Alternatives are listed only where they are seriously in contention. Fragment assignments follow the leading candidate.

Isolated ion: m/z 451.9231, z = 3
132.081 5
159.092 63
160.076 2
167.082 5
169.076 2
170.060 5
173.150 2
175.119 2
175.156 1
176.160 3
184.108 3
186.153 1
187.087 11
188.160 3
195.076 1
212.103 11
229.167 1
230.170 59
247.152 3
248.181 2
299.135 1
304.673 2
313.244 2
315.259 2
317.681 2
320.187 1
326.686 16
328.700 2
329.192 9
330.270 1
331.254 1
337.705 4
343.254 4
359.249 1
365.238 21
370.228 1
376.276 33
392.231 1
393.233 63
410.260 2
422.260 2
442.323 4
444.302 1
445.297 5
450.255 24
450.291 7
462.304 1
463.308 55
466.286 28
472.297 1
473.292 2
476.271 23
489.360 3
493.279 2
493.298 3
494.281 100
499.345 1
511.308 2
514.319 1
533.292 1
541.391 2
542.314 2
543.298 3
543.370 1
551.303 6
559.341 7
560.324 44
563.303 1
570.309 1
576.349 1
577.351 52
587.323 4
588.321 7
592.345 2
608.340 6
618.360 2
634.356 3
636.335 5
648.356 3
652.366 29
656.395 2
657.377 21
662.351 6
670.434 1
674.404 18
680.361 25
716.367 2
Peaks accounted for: 159.092 [immonium W]; 184.108 [int(PN-CO)]; 212.103 [int(PN)]; 230.170 [cleaved tag]; 299.135 [int(PNS)]; 328.700 [y4-H2O++]; 329.192 [y4-NH3++]; 337.705 [y4++]; 359.249 [y1-NH3]; 365.238 [a1]; 376.276 [y1]; 393.233 [b1]; 445.297 [y2-H2O]; 463.308 [y2]; 466.286 [a2]; 476.271 [b2-H2O]; 494.281 [b2]; 559.341 [y3-H2O]; 560.324 [y3-NH3]; 577.351 [y3]; 652.366 [a3]; 656.395 [y4-H2O]; 657.377 [y4-NH3]; 662.351 [b3-H2O]; 674.404 [y4]; 680.361 [b3]
Peptide candidates:
  [TMT6plex]-YTWPNSK[TMT6plex]	confident
Chemical formula: C58[13C]8H98N12[15N]2O16
Intensity explained: 78%
Protein: non-specific serine/threonine protein kinase (fray, A0A126GUV7)
Position in protein: 184-190
Species: Drosophila melanogaster
Residues the ladder does not order: none

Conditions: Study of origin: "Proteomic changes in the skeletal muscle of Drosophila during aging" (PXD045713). The analysed material came from Drosophila melanogaster. Experimental condition: run type: fraction series; strain: w1118; material: thorax (skeletal muscle), male; mixed conditions: age 1 week and 8 weeks; fraction: 6. Peptides were produced with trypsin as the protease. Mass spectrometer: Orbitrap Fusion. Fragmentation method: HCD.